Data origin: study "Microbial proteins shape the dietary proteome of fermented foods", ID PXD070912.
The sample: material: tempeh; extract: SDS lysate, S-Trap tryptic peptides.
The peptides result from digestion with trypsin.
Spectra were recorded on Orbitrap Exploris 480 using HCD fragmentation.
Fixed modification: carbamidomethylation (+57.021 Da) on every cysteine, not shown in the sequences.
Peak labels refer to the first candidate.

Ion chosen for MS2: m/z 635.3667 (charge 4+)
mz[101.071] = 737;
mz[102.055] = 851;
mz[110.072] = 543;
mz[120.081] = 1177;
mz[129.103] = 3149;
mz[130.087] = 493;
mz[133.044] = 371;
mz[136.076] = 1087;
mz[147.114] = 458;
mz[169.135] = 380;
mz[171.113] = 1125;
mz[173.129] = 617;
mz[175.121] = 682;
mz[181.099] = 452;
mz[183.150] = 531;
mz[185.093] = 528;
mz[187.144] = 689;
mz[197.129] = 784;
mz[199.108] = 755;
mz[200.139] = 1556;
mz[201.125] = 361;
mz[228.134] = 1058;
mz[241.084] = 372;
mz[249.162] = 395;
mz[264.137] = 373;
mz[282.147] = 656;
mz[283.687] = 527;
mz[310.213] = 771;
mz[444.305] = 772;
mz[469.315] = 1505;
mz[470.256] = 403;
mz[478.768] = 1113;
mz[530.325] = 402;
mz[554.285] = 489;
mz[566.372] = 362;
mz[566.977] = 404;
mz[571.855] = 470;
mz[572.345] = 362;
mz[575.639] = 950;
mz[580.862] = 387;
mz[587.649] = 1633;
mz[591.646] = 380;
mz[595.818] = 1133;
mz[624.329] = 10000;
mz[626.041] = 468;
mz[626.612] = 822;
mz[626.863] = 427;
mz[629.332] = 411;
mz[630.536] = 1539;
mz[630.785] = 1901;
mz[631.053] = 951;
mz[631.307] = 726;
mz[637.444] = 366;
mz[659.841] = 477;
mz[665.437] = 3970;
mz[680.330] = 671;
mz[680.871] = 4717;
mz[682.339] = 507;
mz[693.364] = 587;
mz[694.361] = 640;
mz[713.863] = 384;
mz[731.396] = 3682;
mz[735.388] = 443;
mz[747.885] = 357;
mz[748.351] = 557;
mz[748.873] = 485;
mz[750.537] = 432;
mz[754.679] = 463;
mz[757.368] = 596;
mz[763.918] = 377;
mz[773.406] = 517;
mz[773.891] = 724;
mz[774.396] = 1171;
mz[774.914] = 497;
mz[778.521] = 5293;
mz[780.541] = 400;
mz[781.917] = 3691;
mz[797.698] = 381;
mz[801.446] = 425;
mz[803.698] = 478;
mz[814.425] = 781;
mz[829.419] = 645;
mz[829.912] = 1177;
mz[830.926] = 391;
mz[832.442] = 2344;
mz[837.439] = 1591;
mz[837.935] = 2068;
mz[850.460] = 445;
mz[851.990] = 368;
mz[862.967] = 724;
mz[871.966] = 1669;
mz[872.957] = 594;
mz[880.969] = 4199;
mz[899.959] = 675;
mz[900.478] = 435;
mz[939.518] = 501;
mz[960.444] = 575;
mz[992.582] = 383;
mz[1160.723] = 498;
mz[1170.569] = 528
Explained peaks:
- 175.121: y1 +R
- 444.305: y3 +LR
- 478.768: y8++
- 595.818: y10++ +SF
- 624.329: y11++ +G
- 680.871: y12++ +I
- 731.396: y13++ +T
- 781.917: y14++ +T
- 832.442: y15++ +T
- 880.969: y16++ +P
- 587.649: y16+++
- 469.315: b4
- 566.372: b5 +P
- 283.687: b5++
- 665.437: b6 +V
- 778.521: b7 +L
- 470.256: y8-NH3++
- 773.406: y14-NH3++
- 871.966: y16-H2O++
- 580.862: b11-H2O++
- 637.444: a6
- 169.135: PV-CO internal
- 171.113: IG internal
- 181.099: PT-H2O internal
- 197.129: PV internal
- 199.108: PT internal
- 200.139: LN-CO internal
- 228.134: LN internal
- 310.213: LPV internal
- 101.071: imm Q
- 120.081: imm F
Best match: KLNLPVLPTTTIGSFPQTADLRR (99%)
Molecular formula: C114H192N32O33
Calculated monoisotopic mass: 2537.4330 Da
Precursor error: +1.9 ppm
Intensity explained: 56%
Cleavages seen: 13 of 22
Precursor neutral mass: 2537.438 Da
Residues whose order the peaks leave open: K1-L4, S14-F15, P16-D20, L21-R22